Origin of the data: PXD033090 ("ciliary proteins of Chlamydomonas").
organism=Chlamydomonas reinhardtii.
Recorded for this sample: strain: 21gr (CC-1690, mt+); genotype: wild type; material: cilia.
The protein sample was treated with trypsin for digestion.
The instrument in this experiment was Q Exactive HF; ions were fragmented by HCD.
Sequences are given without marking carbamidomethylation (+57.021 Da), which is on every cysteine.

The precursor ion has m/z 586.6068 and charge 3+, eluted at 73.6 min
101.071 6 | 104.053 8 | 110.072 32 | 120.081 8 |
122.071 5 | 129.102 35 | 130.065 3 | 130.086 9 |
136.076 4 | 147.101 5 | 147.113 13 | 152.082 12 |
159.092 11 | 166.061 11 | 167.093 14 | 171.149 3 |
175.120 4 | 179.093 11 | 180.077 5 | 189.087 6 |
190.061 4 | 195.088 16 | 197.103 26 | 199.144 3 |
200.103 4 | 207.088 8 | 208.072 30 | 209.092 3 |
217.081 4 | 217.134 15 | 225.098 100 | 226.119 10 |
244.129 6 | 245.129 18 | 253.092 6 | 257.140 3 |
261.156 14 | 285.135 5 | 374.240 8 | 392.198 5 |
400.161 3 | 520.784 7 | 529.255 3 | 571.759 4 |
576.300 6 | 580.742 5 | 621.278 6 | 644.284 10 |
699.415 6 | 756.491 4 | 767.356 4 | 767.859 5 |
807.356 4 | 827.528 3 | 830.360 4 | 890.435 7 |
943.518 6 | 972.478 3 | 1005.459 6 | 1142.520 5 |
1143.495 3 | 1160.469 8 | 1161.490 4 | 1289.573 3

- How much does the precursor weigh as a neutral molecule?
  1756.799 Da, which is the difference m/z − 1.00728 multiplied by 3.

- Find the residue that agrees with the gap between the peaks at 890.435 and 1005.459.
  Observed 115.024, residue mass 115.027, matched to aspartate (D).

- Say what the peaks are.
  y1+ +K	147.113
y2+ +N	261.156
y3+ +L	374.240
y5+ +SD	576.300
y7+ +WQ	890.435
y8+ +D	1005.459
y9+ +H	1142.520
y9++	571.759
y10+ +F	1289.573
y12++ +PF	767.356
b2+ +SH	225.098
y1-H2O+	129.102
y1-NH3+	130.086
y2-NH3+	244.129
b2-H2O+	207.088
a2+	197.103
internal PF-CO	217.134
internal PF	245.129
internal HD	253.092
internal FH-CO	257.140
internal FH	285.135
internal PFF	392.198
internal FHD	400.161
internal HPFF	529.255
internal PFFHD	644.284
internal PFFHDW	830.360
imm. Q	101.071
imm. H	110.072
imm. F	120.081
imm. W	159.092
y12++ isotope	767.859

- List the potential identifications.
  SHPFFHDWQSDLNK (prob. 99%)

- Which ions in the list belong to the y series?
  y1, y2, y3, y5, y7, y8, y9, y10 and y12.

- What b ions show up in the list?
  b2.